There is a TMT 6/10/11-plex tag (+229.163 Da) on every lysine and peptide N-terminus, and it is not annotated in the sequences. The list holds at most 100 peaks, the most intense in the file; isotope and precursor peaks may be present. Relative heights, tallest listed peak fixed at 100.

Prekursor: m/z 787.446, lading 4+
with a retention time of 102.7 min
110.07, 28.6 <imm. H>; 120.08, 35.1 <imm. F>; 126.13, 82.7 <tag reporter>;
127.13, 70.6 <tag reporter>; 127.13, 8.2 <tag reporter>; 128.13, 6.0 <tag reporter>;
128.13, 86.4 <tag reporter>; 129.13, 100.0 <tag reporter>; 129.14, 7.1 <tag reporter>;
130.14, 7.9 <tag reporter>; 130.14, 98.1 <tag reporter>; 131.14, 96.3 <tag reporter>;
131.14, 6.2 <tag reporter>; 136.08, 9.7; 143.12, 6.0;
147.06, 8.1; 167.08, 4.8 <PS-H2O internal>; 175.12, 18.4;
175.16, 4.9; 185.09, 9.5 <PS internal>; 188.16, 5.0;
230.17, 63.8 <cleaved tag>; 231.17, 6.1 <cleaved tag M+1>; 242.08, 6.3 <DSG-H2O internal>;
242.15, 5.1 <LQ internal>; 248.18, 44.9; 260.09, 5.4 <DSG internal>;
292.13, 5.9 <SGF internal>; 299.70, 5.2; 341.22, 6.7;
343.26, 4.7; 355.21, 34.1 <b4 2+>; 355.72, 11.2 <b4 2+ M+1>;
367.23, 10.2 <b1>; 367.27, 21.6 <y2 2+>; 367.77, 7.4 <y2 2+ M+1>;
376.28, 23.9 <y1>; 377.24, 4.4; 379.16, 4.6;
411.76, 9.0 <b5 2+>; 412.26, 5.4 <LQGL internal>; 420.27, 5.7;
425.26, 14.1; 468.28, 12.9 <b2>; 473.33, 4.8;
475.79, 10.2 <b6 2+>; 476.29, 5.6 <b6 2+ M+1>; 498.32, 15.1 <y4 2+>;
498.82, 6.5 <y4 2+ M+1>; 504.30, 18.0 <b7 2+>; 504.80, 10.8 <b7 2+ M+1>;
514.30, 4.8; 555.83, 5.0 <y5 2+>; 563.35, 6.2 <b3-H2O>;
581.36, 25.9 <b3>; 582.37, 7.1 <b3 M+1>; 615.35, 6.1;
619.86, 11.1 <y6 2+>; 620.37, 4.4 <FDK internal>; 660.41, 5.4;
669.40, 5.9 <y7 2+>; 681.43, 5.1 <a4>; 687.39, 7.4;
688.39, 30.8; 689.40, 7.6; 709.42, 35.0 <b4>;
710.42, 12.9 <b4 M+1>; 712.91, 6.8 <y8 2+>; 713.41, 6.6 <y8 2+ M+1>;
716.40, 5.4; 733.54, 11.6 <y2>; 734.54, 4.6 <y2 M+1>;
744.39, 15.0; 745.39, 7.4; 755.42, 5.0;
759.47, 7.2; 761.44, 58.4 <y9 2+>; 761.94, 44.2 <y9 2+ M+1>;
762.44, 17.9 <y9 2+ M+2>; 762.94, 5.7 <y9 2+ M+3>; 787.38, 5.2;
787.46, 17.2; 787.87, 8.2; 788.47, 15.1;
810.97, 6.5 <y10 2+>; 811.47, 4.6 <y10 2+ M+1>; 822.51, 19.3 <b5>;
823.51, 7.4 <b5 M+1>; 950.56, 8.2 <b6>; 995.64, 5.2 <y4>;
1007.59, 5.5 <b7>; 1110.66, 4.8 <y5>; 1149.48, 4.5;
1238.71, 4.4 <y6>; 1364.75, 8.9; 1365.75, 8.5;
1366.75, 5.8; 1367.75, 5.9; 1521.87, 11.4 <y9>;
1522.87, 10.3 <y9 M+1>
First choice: HTLQLQGLDSGFVPSVQDFDKK
Conf.: firm, 99%
Modified residues: only the fixed ones | Chemical formula: C134[13C]12H231N32[15N]3O41 | Monoisotopic mass: 3145.7380 Da | Share of listed intensity explained: 80% | Backbone bonds with an ion: 16 of 21 | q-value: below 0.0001 | Organism: Homo sapiens | Precursor neutral mass: 3145.755 Da | Residues the ladder does not order: L8-F12, F19-D20

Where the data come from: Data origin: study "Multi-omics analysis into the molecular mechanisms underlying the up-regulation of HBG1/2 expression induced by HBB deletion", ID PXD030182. Sample from Homo sapiens. Recorded for this sample: strain: HUDEP2; material: cells; mixed conditions: wild type and HBB knockout. Enzyme: trypsin. Fragmentation: HCD; instrument: LTQ Orbitrap.